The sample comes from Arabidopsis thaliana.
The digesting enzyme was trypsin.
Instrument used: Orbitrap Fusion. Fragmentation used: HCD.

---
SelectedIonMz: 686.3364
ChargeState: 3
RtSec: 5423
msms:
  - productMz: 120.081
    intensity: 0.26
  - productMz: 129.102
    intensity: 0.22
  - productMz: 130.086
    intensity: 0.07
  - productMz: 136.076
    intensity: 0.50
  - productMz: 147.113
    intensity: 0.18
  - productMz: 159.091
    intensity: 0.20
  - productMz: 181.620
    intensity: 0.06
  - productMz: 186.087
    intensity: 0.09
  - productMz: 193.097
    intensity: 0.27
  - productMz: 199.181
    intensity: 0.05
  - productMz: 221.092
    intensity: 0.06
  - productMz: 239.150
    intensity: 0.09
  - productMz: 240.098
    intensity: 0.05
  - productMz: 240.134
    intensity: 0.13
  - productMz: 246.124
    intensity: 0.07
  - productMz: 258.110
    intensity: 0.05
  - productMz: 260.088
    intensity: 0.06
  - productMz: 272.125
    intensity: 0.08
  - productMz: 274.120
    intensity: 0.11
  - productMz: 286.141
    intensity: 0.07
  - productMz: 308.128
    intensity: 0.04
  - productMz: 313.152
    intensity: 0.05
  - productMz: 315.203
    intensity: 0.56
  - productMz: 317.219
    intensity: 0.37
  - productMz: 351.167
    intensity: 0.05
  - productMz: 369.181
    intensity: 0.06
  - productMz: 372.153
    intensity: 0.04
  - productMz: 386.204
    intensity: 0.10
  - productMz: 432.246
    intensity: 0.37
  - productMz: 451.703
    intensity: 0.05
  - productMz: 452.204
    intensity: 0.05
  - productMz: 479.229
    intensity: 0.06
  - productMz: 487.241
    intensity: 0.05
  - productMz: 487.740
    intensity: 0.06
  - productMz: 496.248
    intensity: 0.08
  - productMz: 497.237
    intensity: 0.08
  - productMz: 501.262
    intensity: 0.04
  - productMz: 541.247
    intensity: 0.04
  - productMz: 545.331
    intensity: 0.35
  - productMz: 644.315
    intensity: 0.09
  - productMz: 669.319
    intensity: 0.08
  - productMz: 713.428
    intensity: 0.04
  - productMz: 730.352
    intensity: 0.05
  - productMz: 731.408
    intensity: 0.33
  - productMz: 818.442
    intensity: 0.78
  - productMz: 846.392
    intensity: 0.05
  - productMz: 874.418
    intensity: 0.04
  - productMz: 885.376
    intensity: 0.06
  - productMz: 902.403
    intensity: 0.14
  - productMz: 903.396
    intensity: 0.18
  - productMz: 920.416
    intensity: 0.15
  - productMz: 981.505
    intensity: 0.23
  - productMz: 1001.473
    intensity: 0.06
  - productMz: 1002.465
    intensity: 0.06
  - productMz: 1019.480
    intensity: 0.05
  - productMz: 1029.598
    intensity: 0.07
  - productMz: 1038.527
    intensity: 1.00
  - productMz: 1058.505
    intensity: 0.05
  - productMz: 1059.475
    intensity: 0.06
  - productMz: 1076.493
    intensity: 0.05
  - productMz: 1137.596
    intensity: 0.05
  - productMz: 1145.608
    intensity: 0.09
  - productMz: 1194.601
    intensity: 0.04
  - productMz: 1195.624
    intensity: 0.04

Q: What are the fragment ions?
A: 147.113: y(1) +K, 317.219: y(3) +GL, 432.246: y(4) +D, 545.331: y(5) +I, 731.408: y(6) +W, 818.442: y(7) +S, 981.505: y(8) +Y, 1038.527: y(9) +G, 1137.596: y(10) +V, 386.204: b(3) +QKE, 920.416: b(8), 1019.480: b(9) +V, 1076.493: b(10) +G, 129.102: y(1)-H2O, 130.086: y(1)-NH3, 239.150: b(2)-H2O, 240.134: b(2)-NH3, 120.081: b(2)-H2O++, 369.181: b(3)-NH3, 496.248: b(4)-H2O, 497.237: b(4)-NH3, 730.352: b(6)-H2O, 902.403: b(8)-H2O, 451.703: b(8)-H2O++, 1001.473: b(9)-H2O, 1059.475: b(10)-NH3, 193.097: internal-GY-CO, 221.092: internal-GY, 240.098: internal-EQ-H2O, 246.124: internal-SW-CO, 258.110: internal-EQ, 260.088: internal-SDG, 272.125: internal-DGV, 274.120: internal-SW, 286.141: internal-IDG, 136.076: imm Y, 159.091: imm W

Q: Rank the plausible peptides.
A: QKEQFSDGVGYSWIDGLK (high)

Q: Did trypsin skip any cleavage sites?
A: Missed cleavage count: 1; located after K2.

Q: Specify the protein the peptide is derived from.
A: Asparagine synthetase [glutamine-hydrolyzing] 1 (ASN1, P49078), residues 449 to 466 (other genes whose proteins hold it: 8).

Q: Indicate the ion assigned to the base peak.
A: m/z 1038.527, ion y(9), the last 9 residues (GYSWIDGLK), charge 1+.